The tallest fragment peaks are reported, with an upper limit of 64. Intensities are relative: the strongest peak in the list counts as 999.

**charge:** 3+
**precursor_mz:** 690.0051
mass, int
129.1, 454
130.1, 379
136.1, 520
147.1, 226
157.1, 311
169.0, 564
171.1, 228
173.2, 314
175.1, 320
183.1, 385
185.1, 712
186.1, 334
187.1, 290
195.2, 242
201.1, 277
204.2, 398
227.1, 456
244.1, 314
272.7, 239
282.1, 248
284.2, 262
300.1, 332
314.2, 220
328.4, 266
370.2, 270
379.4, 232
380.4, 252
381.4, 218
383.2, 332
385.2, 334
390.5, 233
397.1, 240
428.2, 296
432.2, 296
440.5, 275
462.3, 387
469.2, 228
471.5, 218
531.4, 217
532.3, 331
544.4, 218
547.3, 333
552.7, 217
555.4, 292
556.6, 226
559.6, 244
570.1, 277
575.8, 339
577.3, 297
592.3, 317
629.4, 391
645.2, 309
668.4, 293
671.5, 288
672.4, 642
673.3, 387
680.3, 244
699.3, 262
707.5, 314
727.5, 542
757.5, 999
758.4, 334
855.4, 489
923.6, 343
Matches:
1. AIAELGIYPAVDPLDSTS[Phospho]R | low
2. AIAELGIYPAVDPLDS[Phospho]TSR | very low
3. AIAELGIYPAVDPLDST[Phospho]SR | very low
Localization is not certain.
From protein: ATP synthase F(1) complex catalytic subunit beta, mitochondrial (Atp5f1b, P56480) | Position in protein: 388-406 | Species: Mus musculus
Annotated peaks (first sequence): y1 175.1, y5 645.2, y7 855.4, y7++ 428.2, y13++ 757.5, b2 185.1, b4 385.2, b6 555.4, b7 668.4, y2-H3PO4 244.1, y4-H3PO4 432.2, y5-H3PO4 547.3, y1-H2O or a2 157.1, imm(Y) 136.1

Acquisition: The sample comes from Mus musculus. Instrument of acquisition: Orbitrap Fusion Lumos. Low-resolution MS/MS; allow 0.5 m/z on fragment masses.